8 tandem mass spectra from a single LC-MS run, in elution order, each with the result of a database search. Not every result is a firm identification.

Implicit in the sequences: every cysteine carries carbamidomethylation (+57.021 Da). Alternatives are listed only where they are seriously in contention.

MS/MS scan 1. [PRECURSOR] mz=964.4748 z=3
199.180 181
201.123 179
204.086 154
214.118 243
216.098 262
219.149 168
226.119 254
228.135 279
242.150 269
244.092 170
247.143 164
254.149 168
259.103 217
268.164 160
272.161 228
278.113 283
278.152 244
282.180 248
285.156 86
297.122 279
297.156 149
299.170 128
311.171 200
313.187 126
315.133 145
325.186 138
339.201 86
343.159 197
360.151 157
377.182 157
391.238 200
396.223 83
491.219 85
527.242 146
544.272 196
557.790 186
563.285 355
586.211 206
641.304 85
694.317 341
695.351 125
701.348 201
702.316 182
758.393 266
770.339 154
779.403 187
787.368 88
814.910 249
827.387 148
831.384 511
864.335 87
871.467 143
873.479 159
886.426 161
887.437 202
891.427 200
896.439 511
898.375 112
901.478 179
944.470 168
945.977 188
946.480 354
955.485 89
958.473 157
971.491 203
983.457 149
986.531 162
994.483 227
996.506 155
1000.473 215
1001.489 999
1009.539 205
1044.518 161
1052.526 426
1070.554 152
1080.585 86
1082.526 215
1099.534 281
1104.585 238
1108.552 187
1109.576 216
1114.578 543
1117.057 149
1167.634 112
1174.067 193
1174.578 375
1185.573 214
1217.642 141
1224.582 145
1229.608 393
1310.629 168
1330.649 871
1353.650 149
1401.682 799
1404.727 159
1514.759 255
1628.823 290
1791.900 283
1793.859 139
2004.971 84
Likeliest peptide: ALSGNTNEVNVYNLATDIGLHMGDIMK isolated at M+1 (99%)
Fragment matches: 201.12 is internal-LS, 214.12 is internal-VN, 216.10 is internal-NT, 228.14 is internal-NL, 244.09 is internal-NE, 254.15 is b3-H2O+, 259.10 is internal-SGN, 272.16 is b3+, 278.11 is internal-YN, 278.15 is y2+, 299.17 is internal-NLA, 311.17 is b4-H2O+, 313.19 is internal-VNV, 343.16 is internal-NEV, 360.15 is internal-SGNT, 377.18 is internal-NVY, 391.24 is y3+, 527.24 is b6-NH3+, 544.27 is b6+, 557.79 is y10++, 563.29 is y5+, 694.32 is y6+, 701.35 is y13++, 770.34 is b8-NH3+, 787.37 is b8+, 814.91 is y15++, 831.38 is y7+, 886.43 is b9+, 887.44 is y16-H2O++, 896.44 is y16++, 944.47 is y8+, 945.98 is y17++, 946.48 is y17++ 13C, 958.47 is p-NH3+++, 983.46 is b10-NH3+, 994.48 is y18-NH3++, 1000.47 is b10+, 1001.49 is y9+, 1052.53 is y19++, 1082.53 is b11-NH3+, 1099.53 is b11+, 1108.55 is y20-NH3++, 1114.58 is y10+, 1117.06 is y20++, 1174.07 is y21++, 1174.58 is y21++ 13C, 1224.58 is y22++, 1229.61 is y11+, 1330.65 is y12+, 1353.65 is y25++, 1401.68 is y13+, 1514.76 is y14+, 1628.82 is y15+, 1791.90 is y16+, 2004.97 is y18+

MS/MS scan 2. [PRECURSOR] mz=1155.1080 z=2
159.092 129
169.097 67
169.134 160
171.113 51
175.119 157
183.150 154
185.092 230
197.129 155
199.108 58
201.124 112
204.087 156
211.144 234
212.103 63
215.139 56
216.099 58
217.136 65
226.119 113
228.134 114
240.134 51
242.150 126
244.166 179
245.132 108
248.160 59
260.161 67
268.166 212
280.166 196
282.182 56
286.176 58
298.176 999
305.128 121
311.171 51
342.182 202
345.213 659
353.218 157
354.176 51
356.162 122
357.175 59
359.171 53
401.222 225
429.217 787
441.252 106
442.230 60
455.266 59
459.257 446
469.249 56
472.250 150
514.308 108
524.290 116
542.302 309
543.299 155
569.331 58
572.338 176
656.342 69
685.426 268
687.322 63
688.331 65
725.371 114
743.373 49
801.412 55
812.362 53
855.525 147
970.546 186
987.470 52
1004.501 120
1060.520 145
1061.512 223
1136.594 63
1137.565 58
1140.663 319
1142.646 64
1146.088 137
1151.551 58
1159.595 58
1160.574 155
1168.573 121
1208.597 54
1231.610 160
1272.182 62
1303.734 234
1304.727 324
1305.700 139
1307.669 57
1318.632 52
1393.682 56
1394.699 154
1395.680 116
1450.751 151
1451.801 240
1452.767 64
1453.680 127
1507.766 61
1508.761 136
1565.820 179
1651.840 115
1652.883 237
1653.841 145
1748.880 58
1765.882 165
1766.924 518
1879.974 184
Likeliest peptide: SPLMINSNFYGIDAVLLNPTK isolated at M+2 (50%); alternatively SPLMINSN[Deamidated]FYGIDAVLLNPTK isolated at M+1 (50%)
Deamidation and a 13C precursor both add about 1 Da.
Fragment matches (top candidate): 171.11 is internal-GI, 183.15 is internal-PL-CO, 185.09 is b2+, 199.11 is internal-PT, 211.14 is internal-PL, 212.10 is internal-NP, 217.14 is internal-LM-CO, 228.13 is internal-IN, 245.13 is internal-LM, 248.16 is y2+, 280.17 is b3-H2O+, 298.18 is b3+, 342.18 is internal-PLM, 345.21 is y3+, 357.18 is internal-GIDA, 401.22 is a4+, 429.22 is b4+, 441.25 is y4-H2O+, 442.23 is y4-NH3+, 455.27 is internal-PLMI, 459.26 is y4+, 514.31 is a5+, 524.29 is b5-H2O+, 542.30 is b5+, 572.34 is y5+, 656.34 is b6+, 685.43 is y6+, 725.37 is b7-H2O+, 743.37 is b7+, 855.53 is y8+, 970.55 is y9+, 987.47 is b9-NH3+, 1004.50 is b9+, 1140.66 is y11+, 1303.73 is y12+, 1304.73 is y12+ 13C, 1651.84 is y15+, 1748.88 is y16-NH3+, 1765.88 is y16+

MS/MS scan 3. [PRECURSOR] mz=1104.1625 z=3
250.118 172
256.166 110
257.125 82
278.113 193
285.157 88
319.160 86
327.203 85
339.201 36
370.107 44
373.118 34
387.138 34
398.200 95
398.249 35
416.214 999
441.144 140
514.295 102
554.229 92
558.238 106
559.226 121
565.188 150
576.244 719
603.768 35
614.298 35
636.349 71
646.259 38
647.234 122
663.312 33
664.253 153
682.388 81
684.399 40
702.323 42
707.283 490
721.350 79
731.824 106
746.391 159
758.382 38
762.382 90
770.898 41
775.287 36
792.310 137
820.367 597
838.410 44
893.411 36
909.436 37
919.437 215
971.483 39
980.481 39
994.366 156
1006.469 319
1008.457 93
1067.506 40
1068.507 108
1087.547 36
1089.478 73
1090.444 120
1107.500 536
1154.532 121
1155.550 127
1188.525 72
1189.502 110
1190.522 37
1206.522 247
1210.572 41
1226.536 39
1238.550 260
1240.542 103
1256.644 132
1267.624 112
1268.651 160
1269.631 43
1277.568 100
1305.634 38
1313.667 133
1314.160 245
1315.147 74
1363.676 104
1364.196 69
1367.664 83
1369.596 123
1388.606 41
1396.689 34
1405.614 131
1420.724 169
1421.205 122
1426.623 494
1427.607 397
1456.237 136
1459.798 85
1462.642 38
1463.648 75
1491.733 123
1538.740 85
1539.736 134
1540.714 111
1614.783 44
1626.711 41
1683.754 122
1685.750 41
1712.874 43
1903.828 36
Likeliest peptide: NYDGDVQSDIVAQGYGSLGMMTSVLMCPDGK isolated at M+2 (99%)
Fragment matches: 250.12 is a2+, 257.13 is internal-AQG, 278.11 is b2+, 319.16 is y3+, 373.12 is internal-CPD, 398.20 is y4-H2O+, 416.21 is y4+, 558.24 is y5-H2O+, 559.23 is y5-NH3+, 565.19 is b5+, 576.24 is y5+, 647.23 is b6-NH3+, 664.25 is b6+, 707.28 is y6+, 775.29 is b7-NH3+, 792.31 is b7+, 820.37 is y7+, 919.44 is y8+, 994.37 is b9+, 1006.47 is y9+, 1090.44 is b10-NH3+, 1107.50 is y10+, 1188.53 is b11-H2O+, 1189.50 is b11-NH3+, 1206.52 is b11+, 1238.55 is y11+, 1277.57 is b12+, 1369.60 is y12+, 1388.61 is b13-NH3+, 1405.61 is b13+, 1426.62 is y13+, 1462.64 is b14+, 1463.65 is b14+ 13C, 1626.71 is y15+, 1683.75 is y16+, 1903.83 is y18+

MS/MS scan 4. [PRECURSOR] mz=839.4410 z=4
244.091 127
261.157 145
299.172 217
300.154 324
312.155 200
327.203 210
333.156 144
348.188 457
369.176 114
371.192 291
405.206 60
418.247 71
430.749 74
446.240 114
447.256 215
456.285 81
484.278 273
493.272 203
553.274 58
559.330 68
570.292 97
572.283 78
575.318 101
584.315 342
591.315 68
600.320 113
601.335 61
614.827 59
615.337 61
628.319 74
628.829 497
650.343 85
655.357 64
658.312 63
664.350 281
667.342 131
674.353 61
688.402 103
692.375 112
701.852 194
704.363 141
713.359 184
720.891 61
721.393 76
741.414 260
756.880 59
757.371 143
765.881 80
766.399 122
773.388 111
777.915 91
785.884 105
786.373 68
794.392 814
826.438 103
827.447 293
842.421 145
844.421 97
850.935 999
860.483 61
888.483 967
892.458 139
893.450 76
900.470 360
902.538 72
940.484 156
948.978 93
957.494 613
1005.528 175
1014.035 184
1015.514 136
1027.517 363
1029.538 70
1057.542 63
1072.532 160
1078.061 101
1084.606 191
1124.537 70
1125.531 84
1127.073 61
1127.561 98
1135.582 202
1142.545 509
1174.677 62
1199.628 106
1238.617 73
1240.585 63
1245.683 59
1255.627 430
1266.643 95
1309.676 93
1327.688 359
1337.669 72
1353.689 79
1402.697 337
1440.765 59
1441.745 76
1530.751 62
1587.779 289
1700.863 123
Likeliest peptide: ALDALKEFPVDGALNVLGQFLDSNLEHVSNK isolated at M+1 (99%)
Fragment matches: 244.09 is internal-DGA, 261.16 is y2+, 299.17 is internal-ALN, 300.15 is b3+, 312.16 is internal-PVD, 327.20 is internal-LNV, 333.16 is internal-GQF, 348.19 is y3+, 369.18 is internal-PVDG, 371.19 is b4+, 446.24 is internal-LGQF, 447.26 is y4+, 456.29 is a5+, 484.28 is b5+, 493.27 is b9++, 584.32 is y5+, 591.32 is b11-H2O++, 600.32 is b11++, 628.32 is y11++, 628.83 is b12++, 664.35 is b13++, 701.85 is y12++, 713.36 is y6+, 720.89 is b14++, 721.39 is b14++ 13C, 741.41 is b7+, 756.88 is y13-H2O++, 765.88 is y13++, 777.92 is b15++, 785.88 is y14-NH3++, 794.39 is y14++, 826.44 is y7+, 827.45 is b16++, 842.42 is y15-NH3++, 850.94 is y15++, 860.48 is a8+, 888.48 is b8+, 900.47 is y16++, 940.48 is y8+, 948.98 is y17-NH3++, 957.49 is y17++, 1005.53 is y18-NH3++, 1014.04 is y18++, 1027.52 is y9+, 1078.06 is y20++, 1084.61 is b10+, 1124.54 is y10-H2O+, 1125.53 is y10-H2O+ 13C, 1135.58 is y21++, 1142.55 is y10+, 1199.63 is b11+, 1255.63 is y11+, 1309.68 is b13-H2O+, 1327.69 is b13+, 1402.70 is y12+, 1440.77 is b14+, 1530.75 is y13+, 1587.78 is y14+, 1700.86 is y15+

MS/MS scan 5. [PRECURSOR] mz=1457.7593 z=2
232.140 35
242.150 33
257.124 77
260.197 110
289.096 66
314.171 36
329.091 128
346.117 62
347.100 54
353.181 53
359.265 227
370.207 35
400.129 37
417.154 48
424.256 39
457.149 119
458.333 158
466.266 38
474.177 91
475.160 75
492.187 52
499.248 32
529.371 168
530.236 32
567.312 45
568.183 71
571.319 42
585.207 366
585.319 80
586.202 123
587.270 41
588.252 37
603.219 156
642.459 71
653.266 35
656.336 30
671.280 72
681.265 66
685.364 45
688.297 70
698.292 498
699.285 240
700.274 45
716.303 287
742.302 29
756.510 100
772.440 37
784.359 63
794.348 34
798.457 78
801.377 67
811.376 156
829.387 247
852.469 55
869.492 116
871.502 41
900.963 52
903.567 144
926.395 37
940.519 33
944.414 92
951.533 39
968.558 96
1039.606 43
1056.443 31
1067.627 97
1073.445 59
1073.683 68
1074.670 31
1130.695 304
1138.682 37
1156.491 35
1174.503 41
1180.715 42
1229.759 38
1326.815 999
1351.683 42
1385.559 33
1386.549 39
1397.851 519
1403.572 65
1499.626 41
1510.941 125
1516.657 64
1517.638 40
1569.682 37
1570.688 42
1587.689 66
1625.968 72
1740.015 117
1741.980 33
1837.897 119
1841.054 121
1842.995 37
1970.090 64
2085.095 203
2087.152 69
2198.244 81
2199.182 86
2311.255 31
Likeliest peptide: EGCQQLIDETNDIAPVGGIFNLAVVLK isolated at M+1 (99%)
Fragment matches: 242.15 is internal-QL, 257.12 is internal-QQ, 260.20 is y2+, 289.10 is internal-CQ, 329.09 is b3-H2O+, 346.12 is internal-GCQ, 347.10 is b3+, 359.27 is y3+, 370.21 is internal-QQL, 417.15 is internal-CQQ, 424.26 is internal-PVGGI, 457.15 is b4-H2O+, 458.33 is y4+, 474.18 is internal-GCQQ, 475.16 is b4+, 529.37 is y5+, 530.24 is internal-CQQL, 585.21 is b5-H2O+, 603.22 is b5+, 642.46 is y6+, 698.29 is b6-H2O+, 716.30 is b6+, 811.38 is b7-H2O+, 829.39 is b7+, 903.57 is y8+, 926.40 is b8-H2O+, 944.41 is b8+, 1130.70 is y11+, 1156.49 is b10-H2O+, 1174.50 is b10+, 1229.76 is y12+, 1326.82 is y13+, 1385.56 is b12-H2O+, 1386.55 is b12-NH3+, 1397.85 is y14+, 1403.57 is b12+, 1499.63 is b13-NH3+, 1510.94 is y15+, 1516.66 is b13+, 1569.68 is b14-H2O+, 1570.69 is b14-H2O+ 13C, 1587.69 is b14+, 1625.97 is y16+, 1740.02 is y17+, 1841.05 is y18+, 1970.09 is y19+

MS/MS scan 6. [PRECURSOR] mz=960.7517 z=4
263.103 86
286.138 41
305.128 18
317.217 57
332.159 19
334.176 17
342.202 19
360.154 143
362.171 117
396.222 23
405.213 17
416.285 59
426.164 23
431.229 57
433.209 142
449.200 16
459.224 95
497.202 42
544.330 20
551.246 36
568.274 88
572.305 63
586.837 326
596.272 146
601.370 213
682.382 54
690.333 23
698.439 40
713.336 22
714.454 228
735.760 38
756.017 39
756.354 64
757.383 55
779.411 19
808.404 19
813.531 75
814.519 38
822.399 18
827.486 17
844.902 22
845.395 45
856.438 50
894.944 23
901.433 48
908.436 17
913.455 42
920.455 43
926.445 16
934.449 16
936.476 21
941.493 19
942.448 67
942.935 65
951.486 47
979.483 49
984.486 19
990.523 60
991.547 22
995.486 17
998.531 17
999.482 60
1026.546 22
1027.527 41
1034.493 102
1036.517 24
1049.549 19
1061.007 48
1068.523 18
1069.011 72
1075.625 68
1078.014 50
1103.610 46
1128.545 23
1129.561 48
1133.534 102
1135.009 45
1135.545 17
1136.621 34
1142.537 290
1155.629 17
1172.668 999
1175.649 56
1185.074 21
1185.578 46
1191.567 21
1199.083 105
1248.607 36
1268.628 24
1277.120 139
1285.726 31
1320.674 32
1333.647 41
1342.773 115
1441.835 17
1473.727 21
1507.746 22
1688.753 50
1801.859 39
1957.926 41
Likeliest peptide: FDVAYPYGDKHEIFNSLASEIVGIPDFVLGQVGIK isolated at M+2 (99%)
Fragment matches: 263.10 is b2+, 286.14 is internal-DVA, 317.22 is y3+, 332.16 is internal-AYP, 334.18 is a3+, 342.20 is internal-EIV, 360.15 is internal-PDF, 362.17 is b3+, 405.21 is a4+, 416.29 is y4+, 431.23 is internal-VAYP, 433.21 is b4+, 449.20 is internal-DVAY, 459.22 is internal-PDFV, 568.27 is a5+, 572.31 is internal-PDFVL, 586.84 is y11++, 596.27 is b5+, 601.37 is y6+, 714.45 is y7+, 813.53 is y8+, 942.45 is b16++, 1034.49 is b18++, 1069.01 is b19-H2O++, 1075.63 is y10+, 1078.01 is b19++, 1133.53 is b20-H2O++, 1142.54 is b20++, 1155.63 is y11-NH3+, 1172.67 is y11+, 1199.08 is b21++, 1248.61 is b22++, 1268.63 is b23-NH3++, 1277.12 is b23++, 1333.65 is b24++, 1342.77 is y13+, 1441.84 is y14+

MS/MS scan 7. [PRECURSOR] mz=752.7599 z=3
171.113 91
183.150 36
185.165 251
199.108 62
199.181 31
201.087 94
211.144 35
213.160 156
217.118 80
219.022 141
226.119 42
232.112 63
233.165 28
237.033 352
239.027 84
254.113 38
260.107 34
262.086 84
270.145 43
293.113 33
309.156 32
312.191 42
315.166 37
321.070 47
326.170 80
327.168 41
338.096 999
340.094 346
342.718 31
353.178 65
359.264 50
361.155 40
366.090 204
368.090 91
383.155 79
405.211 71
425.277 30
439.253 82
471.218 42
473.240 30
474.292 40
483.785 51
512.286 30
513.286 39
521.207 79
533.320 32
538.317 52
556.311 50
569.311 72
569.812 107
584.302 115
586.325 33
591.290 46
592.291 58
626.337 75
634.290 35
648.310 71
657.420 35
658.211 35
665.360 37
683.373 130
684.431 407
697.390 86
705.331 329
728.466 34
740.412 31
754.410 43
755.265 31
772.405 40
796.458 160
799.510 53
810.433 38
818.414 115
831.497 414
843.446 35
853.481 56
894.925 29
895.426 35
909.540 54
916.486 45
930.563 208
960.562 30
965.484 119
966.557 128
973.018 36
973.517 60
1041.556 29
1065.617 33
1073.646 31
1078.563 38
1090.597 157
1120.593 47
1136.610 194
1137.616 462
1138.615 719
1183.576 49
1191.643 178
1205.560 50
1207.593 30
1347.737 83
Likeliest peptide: IVN[Deamidated]GGIAGIIGVTCVFPLDLVK (90%)
Fragment matches: 185.17 is a2+, 213.16 is b2+, 326.17 is internal-PLD, 342.72 is y6++, 359.26 is y3+, 361.16 is internal-VTC, 439.25 is internal-PLDL, 473.24 is internal-FPLD, 474.29 is y4+, 665.36 is b8-H2O+, 683.37 is b8+, 684.43 is y6+, 796.46 is b9+, 831.50 is y7+, 909.54 is b10+, 930.56 is y8+, 966.56 is b11+, 1065.62 is b12+, 1090.60 is y9+, 1191.64 is y10+, 1347.74 is y12+

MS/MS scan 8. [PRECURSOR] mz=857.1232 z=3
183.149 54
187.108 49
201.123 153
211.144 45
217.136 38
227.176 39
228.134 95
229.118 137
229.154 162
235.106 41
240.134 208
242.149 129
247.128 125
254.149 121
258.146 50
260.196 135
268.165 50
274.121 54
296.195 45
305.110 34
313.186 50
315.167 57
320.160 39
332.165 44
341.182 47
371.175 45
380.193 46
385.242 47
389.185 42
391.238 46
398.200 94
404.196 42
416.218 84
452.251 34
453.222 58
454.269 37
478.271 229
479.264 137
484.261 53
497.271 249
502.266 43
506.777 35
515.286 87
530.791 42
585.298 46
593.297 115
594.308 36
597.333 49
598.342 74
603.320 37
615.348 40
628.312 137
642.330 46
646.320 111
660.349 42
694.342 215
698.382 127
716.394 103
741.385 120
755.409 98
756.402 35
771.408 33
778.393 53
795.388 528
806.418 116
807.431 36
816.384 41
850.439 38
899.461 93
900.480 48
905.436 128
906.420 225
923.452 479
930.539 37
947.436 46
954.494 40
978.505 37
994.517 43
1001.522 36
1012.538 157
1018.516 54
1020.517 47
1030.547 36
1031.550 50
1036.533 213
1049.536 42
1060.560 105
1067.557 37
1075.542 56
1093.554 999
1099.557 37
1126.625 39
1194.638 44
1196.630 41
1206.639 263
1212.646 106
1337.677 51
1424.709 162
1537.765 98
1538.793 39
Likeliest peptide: GSIGTVMIGTILSMLGIQTTDSMLK isolated at M+2 (99%)
Fragment matches: 201.12 is internal-SI, 227.18 is internal-IL, 240.13 is b3-H2O+, 242.15 is internal-IQ, 258.15 is b3+, 260.20 is y2+, 315.17 is b4+, 332.17 is internal-TVM, 385.24 is internal-IGTI, 389.19 is internal-GTVM, 391.24 is y3+, 398.20 is y7++, 416.22 is b5+, 453.22 is y8-H2O++, 478.27 is y4+, 497.27 is b6-H2O+, 515.29 is b6+, 593.30 is y5+, 628.31 is b7-H2O+, 646.32 is b7+, 660.35 is y12-H2O++, 694.34 is y6+, 741.39 is b8-H2O+, 795.39 is y7+, 850.44 is p-H2O+++, 899.46 is b10-H2O+, 905.44 is y8-H2O+, 906.42 is y8-NH3+, 923.45 is y8+, 1012.54 is b11-H2O+, 1018.52 is y9-H2O+, 1030.55 is b11+, 1031.55 is b11+ 13C, 1036.53 is y9+, 1067.56 is y20-H2O++, 1075.54 is y10-H2O+, 1093.55 is y10+, 1206.64 is y11+, 1212.65 is b13-H2O+, 1337.68 is y12+, 1424.71 is y13+

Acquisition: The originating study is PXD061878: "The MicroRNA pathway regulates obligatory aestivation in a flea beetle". Sample from Psylliodes chrysocephalus. Whole bodies of four females pooled, urea/thiourea extraction, chloroform/methanol precipitation, trypsin digestion in RapiGest, C18 StageTip cleanup; nano-LC reversed phase on Q Exactive HF, data-dependent top-10 HCD, label-free quantification in MaxQuant. Sample details: material: whole body, adult females (pool of 4). The protein sample was treated with trypsin for digestion. Fragment ions were generated by HCD.